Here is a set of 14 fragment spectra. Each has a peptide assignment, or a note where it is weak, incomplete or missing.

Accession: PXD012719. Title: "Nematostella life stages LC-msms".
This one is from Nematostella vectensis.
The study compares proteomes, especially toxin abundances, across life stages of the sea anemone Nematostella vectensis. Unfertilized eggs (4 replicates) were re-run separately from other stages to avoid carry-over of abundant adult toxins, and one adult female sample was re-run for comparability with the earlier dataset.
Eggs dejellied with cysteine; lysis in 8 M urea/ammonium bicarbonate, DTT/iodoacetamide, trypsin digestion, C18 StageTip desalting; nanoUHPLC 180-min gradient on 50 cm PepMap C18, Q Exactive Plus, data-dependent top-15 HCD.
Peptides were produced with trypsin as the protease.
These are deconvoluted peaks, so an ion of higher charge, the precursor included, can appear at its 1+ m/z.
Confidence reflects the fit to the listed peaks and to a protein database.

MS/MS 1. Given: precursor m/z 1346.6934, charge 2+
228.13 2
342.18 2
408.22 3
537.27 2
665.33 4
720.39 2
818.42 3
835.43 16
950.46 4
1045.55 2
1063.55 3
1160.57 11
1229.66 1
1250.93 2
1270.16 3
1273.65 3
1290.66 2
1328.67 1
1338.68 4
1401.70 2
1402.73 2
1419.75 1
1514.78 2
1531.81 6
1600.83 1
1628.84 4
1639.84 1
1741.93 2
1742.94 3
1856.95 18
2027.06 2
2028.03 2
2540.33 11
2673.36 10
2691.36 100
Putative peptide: GIVNYRDNLDLQNIIDGIQENFK as its M+1 isotope [confident, 99%]
Taxon: Nematostella vectensis
Peaks accounted for: 2691.36 is parent | 1856.95 is b16 | 835.43 is y7 | 1160.57 is b10 | 1531.81 is y13 | 950.46 is y8 | 1628.84 is b14 | 665.33 is y5 | 818.42 is b7 | 1063.55 is y9 | 1273.65 is b11 | 408.22 is y3 | 1742.94 is b15 13C | 537.27 is y4 | 1514.78 is y13-NH3 | 1401.70 is b12 | 1741.93 is b15 | 1045.55 is b9 | 1290.66 is y11 | 2027.06 is b18

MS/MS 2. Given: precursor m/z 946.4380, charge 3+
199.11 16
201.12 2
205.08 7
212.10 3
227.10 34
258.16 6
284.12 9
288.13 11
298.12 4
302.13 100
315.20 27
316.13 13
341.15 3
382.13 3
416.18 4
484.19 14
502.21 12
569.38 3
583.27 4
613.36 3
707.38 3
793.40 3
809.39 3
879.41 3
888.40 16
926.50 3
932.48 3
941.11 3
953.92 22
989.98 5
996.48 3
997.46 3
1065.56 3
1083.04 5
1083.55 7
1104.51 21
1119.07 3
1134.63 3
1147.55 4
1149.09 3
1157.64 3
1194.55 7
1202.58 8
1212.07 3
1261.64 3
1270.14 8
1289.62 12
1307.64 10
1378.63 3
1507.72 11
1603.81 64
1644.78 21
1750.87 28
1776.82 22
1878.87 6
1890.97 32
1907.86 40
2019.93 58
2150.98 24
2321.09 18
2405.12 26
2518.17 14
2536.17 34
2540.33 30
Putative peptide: IASNIAHDEGWLAEHMMIMGLTNPEG [confident, 99%]
Taxon: Nematostella vectensis | Cleavage: one end was not made by the enzyme
Peaks accounted for: 302.13 is y3 | 2019.93 is b18 | 2536.17 is b23 | 227.10 is int PE | 2405.12 is b22-NH3 | 2150.98 is b19 | 953.92 is b17(2+) | 1644.78 is b15 | 1104.51 is b20(2+) | 2321.09 is b21 | 888.40 is b16(2+) | 199.11 is int PE-CO | 2518.17 is b23-H2O | 1289.62 is b12-H2O | 1507.72 is b14 | 1307.64 is b12 | 284.12 is y3-H2O | 1202.58 is b22-H2O(2+) | 205.08 is y2 | 1194.55 is b11 | 416.18 is y4 | 212.10 is int NP | 879.41 is b16-H2O(2+) | 341.15 is int NPE | 707.38 is b7

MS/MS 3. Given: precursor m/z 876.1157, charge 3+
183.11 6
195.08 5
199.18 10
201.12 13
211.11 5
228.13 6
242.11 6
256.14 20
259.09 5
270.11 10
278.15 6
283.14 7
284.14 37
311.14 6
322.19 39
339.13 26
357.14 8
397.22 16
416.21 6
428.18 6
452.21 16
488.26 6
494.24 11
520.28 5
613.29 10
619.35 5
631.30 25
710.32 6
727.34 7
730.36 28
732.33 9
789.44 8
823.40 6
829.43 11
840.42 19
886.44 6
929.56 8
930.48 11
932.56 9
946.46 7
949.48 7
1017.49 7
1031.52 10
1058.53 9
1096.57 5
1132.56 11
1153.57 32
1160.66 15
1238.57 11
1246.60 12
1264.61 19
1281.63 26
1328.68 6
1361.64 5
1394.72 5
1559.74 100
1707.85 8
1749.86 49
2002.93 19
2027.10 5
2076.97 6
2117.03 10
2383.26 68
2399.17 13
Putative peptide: LIPWLTDNLPTNDTTTVVHGDFR as its M+1 isotope [confident, 99%]
Taxon: Nematostella vectensis
Peaks accounted for: 1559.74 is y14 | 322.19 is y2 | 730.36 is y6 | 631.30 is y5 | 2002.93 is y18 | 397.22 is int IPW | 2399.17 is y21 | 1132.56 is y10 | 829.43 is y7 | 930.48 is y8 | 494.24 is y4 | 1031.52 is y9 | 199.18 is a2 | 613.29 is y5-H2O | 1058.53 is y19(2+) | 727.34 is int PWLTDN | 428.18 is int PTND | 1361.64 is y12

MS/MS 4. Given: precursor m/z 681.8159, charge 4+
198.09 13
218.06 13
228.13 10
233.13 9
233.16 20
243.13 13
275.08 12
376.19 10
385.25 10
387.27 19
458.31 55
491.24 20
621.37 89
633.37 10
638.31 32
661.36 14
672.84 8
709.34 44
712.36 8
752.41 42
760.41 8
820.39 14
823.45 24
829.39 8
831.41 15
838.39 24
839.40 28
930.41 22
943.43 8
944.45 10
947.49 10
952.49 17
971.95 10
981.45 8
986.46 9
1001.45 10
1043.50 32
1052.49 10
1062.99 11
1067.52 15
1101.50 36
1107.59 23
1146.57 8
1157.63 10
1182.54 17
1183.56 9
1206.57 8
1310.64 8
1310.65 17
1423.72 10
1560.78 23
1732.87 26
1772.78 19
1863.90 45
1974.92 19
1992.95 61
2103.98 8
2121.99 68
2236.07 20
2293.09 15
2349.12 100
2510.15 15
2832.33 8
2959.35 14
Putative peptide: ASGC[Carbamidomethyl]GGLEEMATHLKDDEAMYALVR [likely, 75%]
Peaks accounted for: 2349.12 is y21 | 621.37 is y5 | 2121.99 is y18 | 1992.95 is y17 | 458.31 is y4 | 1863.90 is y16 | 752.41 is y6 | 1732.87 is y15 | 823.45 is y7 | 1560.78 is y13 | 387.27 is y3 | 1974.92 is y17-H2O | 1182.54 is y10 | 952.49 is y8 | 1067.52 is y9 | 831.41 is y14(2+) | 243.13 is int LE | 218.06 is int GC[Carbamidomethyl] | 198.09 is b3-H2O | 275.08 is int GC[Carbamidomethyl]G | 228.13 is int GGL | 1052.49 is y18-H2O(2+) | 1423.72 is y12 | 2103.98 is y18-H2O | 1310.64 is y11 | 712.36 is y12(2+)

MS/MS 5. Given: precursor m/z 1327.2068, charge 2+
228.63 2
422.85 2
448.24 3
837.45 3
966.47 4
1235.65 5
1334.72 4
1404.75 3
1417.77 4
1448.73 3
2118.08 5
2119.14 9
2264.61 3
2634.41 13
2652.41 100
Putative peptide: AKFTSPSLTQSGLVGLVEEFISDVK as its M+1 isotope [possible, 60%]
Peaks accounted for: 2652.41 is parent | 1235.65 is y11 | 1334.72 is y12 | 1417.77 is b14 | 966.47 is y8 | 837.45 is y7 | 448.24 is y4

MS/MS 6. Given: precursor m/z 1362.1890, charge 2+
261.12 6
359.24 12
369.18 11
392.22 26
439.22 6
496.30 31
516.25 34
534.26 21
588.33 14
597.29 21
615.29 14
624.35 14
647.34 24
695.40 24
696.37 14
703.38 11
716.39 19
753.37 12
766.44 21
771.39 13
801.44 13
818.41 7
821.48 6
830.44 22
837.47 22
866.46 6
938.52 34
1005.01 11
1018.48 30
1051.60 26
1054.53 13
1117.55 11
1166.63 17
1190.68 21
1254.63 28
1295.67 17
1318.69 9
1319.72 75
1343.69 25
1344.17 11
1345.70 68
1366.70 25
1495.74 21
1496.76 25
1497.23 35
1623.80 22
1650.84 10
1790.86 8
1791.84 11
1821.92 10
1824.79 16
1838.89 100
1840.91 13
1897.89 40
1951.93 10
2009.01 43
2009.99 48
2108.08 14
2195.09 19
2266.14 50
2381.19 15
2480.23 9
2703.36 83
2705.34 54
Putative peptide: ELVDASVGISQQEAEDLTAAAQHALR as its M+1 isotope [confident, 99%]
Taxon: Nematostella vectensis
Peaks accounted for: 1838.89 is y17 | 2266.14 is y22 | 2009.99 is b20-H2O | 2009.01 is y19 | 938.52 is y9 | 496.30 is y4 | 1051.60 is y10 | 1366.70 is y13 | 1496.76 is y14 13C | 695.40 is y6 | 1623.80 is y15 | 837.47 is y8 | 1495.74 is y14 | 766.44 is y7 | 597.29 is b6-H2O | 2195.09 is y21 | 1166.63 is y11 | 1295.67 is y12 | 2381.19 is y23 | 615.29 is b6 | 624.35 is y5 | 2108.08 is y20 | 771.39 is b8 | 1054.53 is y20(2+) | 359.24 is y3 | 753.37 is b8-H2O | 1005.01 is y19(2+) | 2480.23 is y24 | 439.22 is b4-H2O | 866.46 is b9-H2O

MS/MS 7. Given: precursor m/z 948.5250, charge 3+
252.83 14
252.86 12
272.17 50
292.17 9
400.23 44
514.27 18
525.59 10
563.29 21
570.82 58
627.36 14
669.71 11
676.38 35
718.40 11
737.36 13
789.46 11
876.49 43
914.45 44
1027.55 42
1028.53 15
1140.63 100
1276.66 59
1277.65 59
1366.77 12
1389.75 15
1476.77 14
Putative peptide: DITREEAVLILLSLGDEVSLLYQPR as its M+1 isotope [confident, 99%]
Taxon: Nematostella vectensis
Peaks accounted for: 1140.63 is b10 | 1276.66 is y11 | 570.82 is b10(2+) | 272.17 is y2 | 400.23 is y3 | 914.45 is b8 | 876.49 is y7 | 1027.55 is b9 | 676.38 is y5 | 563.29 is y4 | 514.27 is b9(2+) | 1389.75 is y12 | 1476.77 is y13 | 627.36 is b11(2+) | 1366.77 is b12 | 718.40 is b13-H2O(2+) | 789.46 is y6

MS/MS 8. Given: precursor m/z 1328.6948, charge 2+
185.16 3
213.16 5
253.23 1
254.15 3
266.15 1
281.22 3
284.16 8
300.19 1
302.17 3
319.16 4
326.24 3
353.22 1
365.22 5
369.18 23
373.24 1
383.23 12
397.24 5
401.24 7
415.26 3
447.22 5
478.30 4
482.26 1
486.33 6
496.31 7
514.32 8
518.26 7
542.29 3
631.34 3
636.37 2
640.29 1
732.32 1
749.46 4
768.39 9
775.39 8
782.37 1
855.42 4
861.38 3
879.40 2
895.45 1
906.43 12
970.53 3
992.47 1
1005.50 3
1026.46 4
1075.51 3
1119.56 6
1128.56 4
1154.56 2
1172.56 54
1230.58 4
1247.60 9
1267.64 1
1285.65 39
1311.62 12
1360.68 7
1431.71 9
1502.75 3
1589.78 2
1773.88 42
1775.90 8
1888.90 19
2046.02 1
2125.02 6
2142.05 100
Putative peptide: VLSTLPGVDPSSAAIQNVMGSLAQGDK as its M+1 isotope [probable, 90%]
Taxon: Nematostella vectensis
Peaks accounted for: 2142.05 is y22 | 1773.88 is y18 | 369.18 is int PGVD | 1888.90 is y19 | 383.23 is b4-H2O | 906.43 is y9 | 1247.60 is y12 | 1431.71 is y14 | 284.16 is int LST-H2O | 775.39 is y8 | 514.32 is b5 | 496.31 is b5-H2O | 1360.68 is y13 | 518.26 is y5 | 401.24 is b4 | 486.33 is a5 | 2125.02 is y22-NH3 | 1119.56 is y11 | 213.16 is b2 | 447.22 is y4 | 749.46 is b8-H2O | 319.16 is y3 | 1230.58 is y12-NH3 | 415.26 is int LSTL | 302.17 is int LST | 1005.50 is y10 | 185.16 is a2 | 631.34 is y6 | 1502.75 is y15 | 254.15 is int PGV | 1589.78 is y16 | 300.19 is b3 | 373.24 is a4

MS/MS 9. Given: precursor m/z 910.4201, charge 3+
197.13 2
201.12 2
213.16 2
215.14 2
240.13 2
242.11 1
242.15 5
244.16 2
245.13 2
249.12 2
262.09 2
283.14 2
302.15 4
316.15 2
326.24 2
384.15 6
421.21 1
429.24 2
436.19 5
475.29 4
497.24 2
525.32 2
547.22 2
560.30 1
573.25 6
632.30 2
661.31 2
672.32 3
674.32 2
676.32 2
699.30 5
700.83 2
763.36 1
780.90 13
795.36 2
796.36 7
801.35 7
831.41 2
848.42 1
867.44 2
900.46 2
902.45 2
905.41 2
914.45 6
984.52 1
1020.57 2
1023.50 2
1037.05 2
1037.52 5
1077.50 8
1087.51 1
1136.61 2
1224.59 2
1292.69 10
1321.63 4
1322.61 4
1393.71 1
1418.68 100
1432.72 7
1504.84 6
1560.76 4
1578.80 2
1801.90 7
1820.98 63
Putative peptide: ATFTC[Carbamidomethyl]LSQTNGEPPFYIEVHC[Carbamidomethyl]EK as its M+1 isotope [probable, 90%]
Taxon: Nematostella vectensis
Peaks accounted for: 1418.68 is y11 | 1077.50 is y8 | 801.35 is y6 | 573.25 is y4 | 914.45 is y7 | 436.19 is y3 | 1321.63 is y10 | 302.15 is b3-H2O | 672.32 is y5 | 700.83 is y11-H2O(2+) | 262.09 is int TC[Carbamidomethyl] | 676.32 is b6-H2O | 249.12 is int TF | 1224.59 is y9 | 661.31 is y10(2+) | 201.12 is int LS | 421.21 is b4

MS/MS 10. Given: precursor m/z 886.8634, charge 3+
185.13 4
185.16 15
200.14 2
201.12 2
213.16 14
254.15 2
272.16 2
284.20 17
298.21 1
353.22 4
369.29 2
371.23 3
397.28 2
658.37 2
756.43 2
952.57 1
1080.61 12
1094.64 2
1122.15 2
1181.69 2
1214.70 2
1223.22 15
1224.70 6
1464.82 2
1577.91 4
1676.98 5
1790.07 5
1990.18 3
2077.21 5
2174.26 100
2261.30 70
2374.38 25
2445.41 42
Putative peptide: VIALSPSSLLVIIRDPLNPNGVITR as its M+1 isotope [confident, 99%]
Taxon: Nematostella vectensis
Peaks accounted for: 2174.26 is y20 | 2261.30 is y21 | 2445.41 is y23 | 2374.38 is y22 | 284.20 is b3 | 185.16 is a2 | 213.16 is b2 | 1080.61 is y10 | 1676.98 is y15 | 1790.07 is y16 | 2077.21 is y19 | 1577.91 is y14 | 185.13 is int IA | 371.23 is int GVIT | 1990.18 is y18 | 1122.15 is y21-H2O(2+) | 1464.82 is y13 | 369.29 is a4 | 201.12 is int LS | 397.28 is b4 | 756.43 is y7 | 272.16 is int ALS | 1214.70 is y23-NH3(2+) | 254.15 is int ALS-H2O | 298.21 is int IAL

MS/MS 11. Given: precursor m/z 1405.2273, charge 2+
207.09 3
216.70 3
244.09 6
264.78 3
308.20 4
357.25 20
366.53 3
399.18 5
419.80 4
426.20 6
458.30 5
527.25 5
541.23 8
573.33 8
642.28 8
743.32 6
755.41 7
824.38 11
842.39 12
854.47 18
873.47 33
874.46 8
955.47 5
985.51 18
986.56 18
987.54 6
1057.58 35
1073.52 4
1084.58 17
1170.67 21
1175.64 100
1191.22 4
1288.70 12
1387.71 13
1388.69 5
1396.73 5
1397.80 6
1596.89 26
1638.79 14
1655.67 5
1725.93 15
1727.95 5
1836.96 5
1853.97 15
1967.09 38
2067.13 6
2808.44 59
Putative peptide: TPAEQDTVLQEAQNILALSNVDTPLK as its M+1 isotope [probable, 85%]
Taxon: Nematostella vectensis
Peaks accounted for: 2808.44 is parent | 1967.09 is y18 | 1057.58 is y10 | 873.47 is y8 | 1596.89 is y15 | 1170.67 is y11 | 357.25 is y3 | 854.47 is y16-H2O(2+) | 986.56 is y9 | 1725.93 is y16 | 1853.97 is y17 | 1638.79 is b15 | 842.39 is b8 | 824.38 is b8-H2O | 573.33 is y5 | 642.28 is b6 | 541.23 is int PAEQD | 743.32 is b7 | 426.20 is int PAEQ | 244.09 is int QD | 1397.80 is y13 | 458.30 is y4 | 527.25 is b5 | 399.18 is b4 | 955.47 is b9 | 1836.96 is y17-NH3

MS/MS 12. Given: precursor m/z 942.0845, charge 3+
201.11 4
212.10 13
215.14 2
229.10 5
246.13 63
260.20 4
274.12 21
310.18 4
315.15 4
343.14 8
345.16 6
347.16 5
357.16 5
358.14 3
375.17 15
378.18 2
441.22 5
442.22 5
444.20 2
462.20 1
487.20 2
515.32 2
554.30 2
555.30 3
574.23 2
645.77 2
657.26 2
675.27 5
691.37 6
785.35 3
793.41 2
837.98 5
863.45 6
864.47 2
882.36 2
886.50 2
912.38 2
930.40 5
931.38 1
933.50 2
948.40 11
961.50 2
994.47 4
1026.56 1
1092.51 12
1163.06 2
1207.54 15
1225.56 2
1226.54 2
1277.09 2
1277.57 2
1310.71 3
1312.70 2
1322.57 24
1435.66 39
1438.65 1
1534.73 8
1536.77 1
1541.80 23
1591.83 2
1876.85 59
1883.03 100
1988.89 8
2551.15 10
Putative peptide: C[Carbamidomethyl]ITSN[Deamidated]GWQPNMVLDDGGDATHLMYK [probable, 95%]
Taxon: Nematostella vectensis
Peaks accounted for: 246.13 is a2 | 1876.85 is y17 | 1435.66 is y13 | 1322.57 is y12 | 274.12 is b2 | 375.17 is b3 | 1207.54 is y11 | 212.10 is int PN | 1092.51 is y10 | 948.40 is b8 | 2551.15 is y23 | 343.14 is int PNM | 1534.73 is y14 | 691.37 is y5 | 345.16 is int NMV | 863.45 is y7 | 442.22 is int PNMV | 930.40 is y17-NH3(2+) | 441.22 is y3 | 357.16 is b3-H2O | 310.18 is y2 | 315.15 is int WQ | 555.30 is int PNMVL | 487.20 is int N[Deamidated]GWQ | 215.14 is int IT | 1225.56 is y22(2+) | 444.20 is b4-H2O | 554.30 is y4 | 462.20 is b4

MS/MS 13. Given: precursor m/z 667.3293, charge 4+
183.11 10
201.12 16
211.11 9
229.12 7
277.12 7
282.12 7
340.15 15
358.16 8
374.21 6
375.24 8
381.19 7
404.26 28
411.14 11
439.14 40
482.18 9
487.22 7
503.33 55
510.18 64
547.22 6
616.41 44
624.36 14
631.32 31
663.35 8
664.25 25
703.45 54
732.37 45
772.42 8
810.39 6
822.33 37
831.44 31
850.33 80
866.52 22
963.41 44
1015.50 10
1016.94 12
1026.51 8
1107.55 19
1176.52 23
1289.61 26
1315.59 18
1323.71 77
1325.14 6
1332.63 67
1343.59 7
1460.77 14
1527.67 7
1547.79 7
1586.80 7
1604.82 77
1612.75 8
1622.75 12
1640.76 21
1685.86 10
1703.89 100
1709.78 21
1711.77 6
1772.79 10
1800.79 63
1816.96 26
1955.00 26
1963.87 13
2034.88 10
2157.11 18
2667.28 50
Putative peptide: C[Pyro-carbamidomethyl]GTHAPGWIVGSHPSLC[Carbamidomethyl]YSLVTRK [likely, 70%]
Peaks accounted for: 1703.89 is y15 | 850.33 is b8 | 1323.71 is y11 | 1604.82 is y14 | 510.18 is b5 | 1800.79 is b17 | 503.33 is y4 | 703.45 is y6 | 963.41 is b9 | 616.41 is y5 | 439.14 is b4 | 822.33 is a8 | 404.26 is y3 | 1816.96 is y16 | 664.25 is b7 | 866.52 is y7 | 1640.76 is b16 | 1315.59 is a13 | 2157.11 is y19 | 201.12 is int SL | 1460.77 is y12 | 1963.87 is b18 | 1622.75 is b16-H2O | 1016.94 is b19-H2O(2+) | 411.14 is a4 | 183.11 is int SL-H2O | 1685.86 is y15-H2O | 1772.79 is a17 | 482.18 is a5 | 1343.59 is b13 | 1527.67 is b15 | 1586.80 is y14-H2O | 282.12 is int GSH | 1547.79 is y13 | 381.19 is int VGSH

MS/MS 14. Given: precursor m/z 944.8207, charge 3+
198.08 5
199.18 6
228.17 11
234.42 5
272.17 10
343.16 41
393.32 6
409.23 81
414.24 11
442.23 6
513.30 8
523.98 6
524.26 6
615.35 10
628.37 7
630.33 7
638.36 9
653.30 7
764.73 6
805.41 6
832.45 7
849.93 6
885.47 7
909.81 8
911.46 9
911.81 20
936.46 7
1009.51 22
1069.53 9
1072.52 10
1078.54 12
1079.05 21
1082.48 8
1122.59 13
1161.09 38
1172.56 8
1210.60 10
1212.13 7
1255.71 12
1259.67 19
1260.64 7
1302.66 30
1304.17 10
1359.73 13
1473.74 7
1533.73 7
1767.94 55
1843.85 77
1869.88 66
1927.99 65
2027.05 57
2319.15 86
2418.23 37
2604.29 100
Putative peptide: VKGEVYEVC[Carbamidomethyl]PQALVHLDKLEDHPR as its M+1 isotope [confident, 99%]
Taxon: Nematostella vectensis
Peaks accounted for: 2604.29 is y22 | 2319.15 is y19 | 409.23 is y3 | 1927.99 is y16 | 2027.05 is y17 | 1767.94 is y15 | 2418.23 is y20 | 1302.66 is y22(2+) | 1009.51 is y8 | 1259.67 is y10 | 1122.59 is y9 | 1078.54 is y18(2+) | 414.24 is b4 | 228.17 is b2 | 272.17 is y2 | 1069.53 is y18-H2O(2+) | 911.46 is y23(3+) | 513.30 is b5 | 1212.13 is b21(2+) | 1473.74 is b13 | 630.33 is y10(2+) | 653.30 is y5 | 805.41 is b7 | 524.26 is y4